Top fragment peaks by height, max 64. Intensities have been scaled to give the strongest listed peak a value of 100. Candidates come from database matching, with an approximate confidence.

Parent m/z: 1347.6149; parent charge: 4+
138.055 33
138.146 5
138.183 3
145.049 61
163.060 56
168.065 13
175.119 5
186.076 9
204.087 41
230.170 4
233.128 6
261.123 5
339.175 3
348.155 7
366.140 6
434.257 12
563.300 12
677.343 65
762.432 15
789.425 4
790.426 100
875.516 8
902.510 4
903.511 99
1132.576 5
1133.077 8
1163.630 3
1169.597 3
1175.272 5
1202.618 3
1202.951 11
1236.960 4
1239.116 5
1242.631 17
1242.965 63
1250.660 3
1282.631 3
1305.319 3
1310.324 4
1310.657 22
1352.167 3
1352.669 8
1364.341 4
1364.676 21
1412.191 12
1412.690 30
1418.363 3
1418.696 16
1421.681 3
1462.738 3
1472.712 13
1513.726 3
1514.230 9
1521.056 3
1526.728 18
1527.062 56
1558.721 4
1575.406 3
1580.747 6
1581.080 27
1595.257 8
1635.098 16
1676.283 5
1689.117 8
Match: [+304.2071]-EENLIPYSPDVQVHAERFINYN[+1864.6342]QTVSR [probable, 90%]
Modifications: a TMTpro tag on the N-terminus and an N-glycan of composition HexNAc2Hex9 on N22
Elemental formula: C220[13C]7H357N43[15N]2O104
Calculated monoisotopic mass: 5386.4205 Da
Precursor mass error: +1.8 ppm
Share of listed intensity explained: 58%
Organism: Mus musculus
Precursor neutral mass: 5386.430 Da
Order taken from the database: P6-Y7, P9-D10, V11-S26
Peak identities: b4 790.426, b5 903.511, b3 677.343, Y1^3 13C 1242.965, oxonium HexNAc 204.087, oxonium HexNAc fragment 138.055, y22^2 1310.657, Y3^3 13C 1364.676, Y1^3 1242.631, a4 762.432, oxonium HexNAc-2H2O 168.065, b1 434.257, b2 563.300, oxonium HexNAc-H2O 186.076, b17-17^2 1133.077, a5 875.516, internal PYS 348.155, oxonium HexHexNAc 366.140, internal PY-28 233.128, internal PY 261.123, y1 175.119, b17-18^2 1132.576, Y3^3 1364.341, Y2^3 1310.324, Y4^3 1418.363, b10 1462.738, b7 1163.630, b8 1250.660

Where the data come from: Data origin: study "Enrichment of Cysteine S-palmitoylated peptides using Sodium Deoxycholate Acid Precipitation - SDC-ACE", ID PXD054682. Species listed for the study: Acyrthosiphon pisum and Mus musculus. Carbonate membrane enrichment, NEM blocking of free cysteines, Lys-C/trypsin digestion, TMTpro labelling, SDC acid precipitation, DTT de-palmitoylation and iodoacetamide alkylation, high-pH RP fractionation into 20 fractions; nanoLC C18, Orbitrap Exploris 480, HCD. Experimental condition: material: tissue membrane protein fraction (pooled TMT mix of six tissues); tmt channels: kidney, heart, brain, liver, brown adipose tissue, white adipose tissue (2 replicates each), tissue mixture; extract: SDC-ACE enriched de-palmitoylated peptides; method: TMTpro labelling, high pH RP fractionation, Orbitrap Exploris 480, HCD; fraction: high pH fraction 04. Protease used: trypsin. Dissociation method: HCD.